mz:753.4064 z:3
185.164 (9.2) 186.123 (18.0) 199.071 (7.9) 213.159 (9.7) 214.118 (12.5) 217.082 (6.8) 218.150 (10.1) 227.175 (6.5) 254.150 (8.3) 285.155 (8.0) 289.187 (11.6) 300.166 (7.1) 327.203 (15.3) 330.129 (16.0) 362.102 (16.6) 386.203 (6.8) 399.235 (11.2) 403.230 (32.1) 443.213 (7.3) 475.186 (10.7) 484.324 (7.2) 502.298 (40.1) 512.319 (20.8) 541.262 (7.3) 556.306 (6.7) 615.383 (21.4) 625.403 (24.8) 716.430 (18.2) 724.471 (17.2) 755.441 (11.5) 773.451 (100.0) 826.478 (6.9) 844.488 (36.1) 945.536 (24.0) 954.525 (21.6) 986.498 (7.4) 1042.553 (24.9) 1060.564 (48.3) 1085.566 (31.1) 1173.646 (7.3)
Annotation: 218.150 [y2+], 289.187 [y3+], 403.230 [y4+], 502.298 [y5+], 615.383 [y6+], 716.430 [y7+], 773.451 [y8+], 844.488 [y9+], 945.536 [y10+], 1060.564 [y11+], 1173.646 [y12+], 186.123 [b2+], 300.166 [b3+], 399.235 [b4+], 512.319 [b5+], 625.403 [b6+], 724.471 [b7+], 954.525 [b9+], 1085.566 [b10+], 386.203 [y4-NH3+], 755.441 [y8-H2O+], 826.478 [y9-H2O+], 1042.553 [y11-H2O+], 484.324 [a5+], 185.164 [int. VL-CO], 199.071 [int. DT-H2O], 213.159 [int. VL], 214.118 [int. NV], 217.082 [int. DT], 227.175 [int. LL], 285.155 [int. VNA], 327.203 [int. NVL], 330.129 [int. VDD], 362.102 [int. DDM], 443.213 [int. LVDD], 475.186 [int. DDMI]
Rank 1: GKNVLLVDDMIDTAGTIVNAAK (99%)
Mass error: -0.6 ppm; Intensity explained: 96%; Bonds covered: 18 of 21; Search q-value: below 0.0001; From protein: Ribose-phosphate pyrophosphokinase (prs, Q8KCQ2); Observed mass: 2257.197 Da

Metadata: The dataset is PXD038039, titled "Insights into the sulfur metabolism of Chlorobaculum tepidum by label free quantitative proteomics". Species sampled: Chlorobaculum tepidum TLS. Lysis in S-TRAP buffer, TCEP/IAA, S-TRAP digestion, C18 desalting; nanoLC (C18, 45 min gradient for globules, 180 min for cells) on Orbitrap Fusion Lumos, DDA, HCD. Experimental condition: material: whole cell lysate; time: 20 hours post incubation. For digestion, trypsin was used. MS/MS fragmentation: HCD.